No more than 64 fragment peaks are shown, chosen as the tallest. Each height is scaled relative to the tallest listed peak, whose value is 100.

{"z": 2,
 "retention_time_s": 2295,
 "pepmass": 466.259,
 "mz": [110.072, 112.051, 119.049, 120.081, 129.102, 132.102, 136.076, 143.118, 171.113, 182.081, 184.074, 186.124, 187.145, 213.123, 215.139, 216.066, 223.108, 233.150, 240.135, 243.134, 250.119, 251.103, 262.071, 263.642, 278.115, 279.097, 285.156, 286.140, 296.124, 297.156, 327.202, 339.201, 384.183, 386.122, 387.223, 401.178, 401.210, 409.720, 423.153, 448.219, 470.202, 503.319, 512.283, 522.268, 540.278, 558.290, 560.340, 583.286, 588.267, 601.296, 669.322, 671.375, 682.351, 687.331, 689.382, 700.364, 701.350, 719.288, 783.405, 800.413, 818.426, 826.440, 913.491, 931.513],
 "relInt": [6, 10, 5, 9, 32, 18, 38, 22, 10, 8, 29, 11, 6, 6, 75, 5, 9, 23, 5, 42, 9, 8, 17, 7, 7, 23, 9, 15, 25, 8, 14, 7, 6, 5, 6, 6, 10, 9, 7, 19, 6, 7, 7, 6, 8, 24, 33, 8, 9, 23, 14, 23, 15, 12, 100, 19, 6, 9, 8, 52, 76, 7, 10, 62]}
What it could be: {"IEEGKSGVL": "99%"}
Mods: none
Monoisotopic mass: 930.5022 Da
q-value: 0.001
Observed mass: 930.503 Da
Marked peaks: 132.102 is y1, 215.139 is a2, 243.134 is b2, 409.720 is y8(2+), 503.319 is y5, 560.340 is y6, 671.375 is y7-18, 689.382 is y7, 701.350 is b7, 800.413 is b8, 818.426 is y8, 931.513 is parent

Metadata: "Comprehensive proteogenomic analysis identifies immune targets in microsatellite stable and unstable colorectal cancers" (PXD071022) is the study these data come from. Origin (species): Homo sapiens. Sample conditions: material: primary tumor tissue (colon); clinical group: colorectal adenocarcinoma; extract: HLA class I peptides (W6/32 immunoprecipitation). The samples were not digested with a protease. Spectra from Orbitrap Ascend.